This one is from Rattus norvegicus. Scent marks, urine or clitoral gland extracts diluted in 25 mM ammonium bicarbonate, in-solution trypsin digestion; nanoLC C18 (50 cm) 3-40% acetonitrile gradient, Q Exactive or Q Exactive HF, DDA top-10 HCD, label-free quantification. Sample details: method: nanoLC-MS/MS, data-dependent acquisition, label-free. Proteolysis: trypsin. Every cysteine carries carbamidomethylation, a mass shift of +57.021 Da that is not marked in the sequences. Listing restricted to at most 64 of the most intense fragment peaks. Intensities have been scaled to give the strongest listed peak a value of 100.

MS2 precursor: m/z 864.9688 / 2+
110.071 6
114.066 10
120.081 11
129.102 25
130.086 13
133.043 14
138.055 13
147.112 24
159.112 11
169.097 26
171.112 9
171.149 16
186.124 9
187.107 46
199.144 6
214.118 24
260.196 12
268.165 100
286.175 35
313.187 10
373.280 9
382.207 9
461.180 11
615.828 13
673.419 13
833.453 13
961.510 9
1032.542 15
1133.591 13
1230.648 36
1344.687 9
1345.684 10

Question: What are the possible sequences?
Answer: VSVVNPTAQCTQALLK
Est. probability: 0.99

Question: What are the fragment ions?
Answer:
147.112 y1+
260.196 y2+
373.280 y3+
673.419 y6+
833.453 y7+
961.510 y8+
1032.542 y9+
1133.591 y10+
1230.648 y11+
615.828 y11++
1344.687 y12+
187.107 b2+
286.175 b3+
129.102 y1-H2O+
130.086 y1-NH3+
169.097 b2-H2O+
268.165 b3-H2O+
159.112 a2+
171.149 internal VV-CO
186.124 internal VN-CO
199.144 internal VV
214.118 internal VN
313.187 internal VVN
461.180 internal TAQC
133.043 Imm-C(cam)
1345.684 y12+ isotope

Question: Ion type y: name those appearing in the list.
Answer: y1, y2, y3, y6, y7, y8, y9, y10, y11 and y12.

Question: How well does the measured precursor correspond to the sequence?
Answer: Error -0.6 ppm vs. calculated m/z 864.9693.

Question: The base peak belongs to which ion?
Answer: The peak at m/z 268.165 comes from b3-H2O+, that is, the first 3 residues (VSV), charge 1+ after loss of water.